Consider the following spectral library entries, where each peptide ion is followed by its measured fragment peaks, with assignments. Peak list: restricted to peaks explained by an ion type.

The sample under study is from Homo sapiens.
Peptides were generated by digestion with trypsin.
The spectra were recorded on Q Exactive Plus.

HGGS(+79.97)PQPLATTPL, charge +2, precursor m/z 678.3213
171.112 3 internal-TP-CO
195.087 2 b2
199.107 2 internal-TP
211.144 4 y2-H2O
226.118 1 internal-PQ
229.154 100 y2
282.180 4 internal-PLA
321.130 10 b4-H3PO4
322.612 2 b6++
330.201 7 y3
371.138 5 b7++
427.682 4 b8++
546.240 21 b6-H3PO4
644.217 32 b6
827.415 10 b9-H3PO4
854.355 7 b8
925.390 7 b9
Confidence in the match: 0.99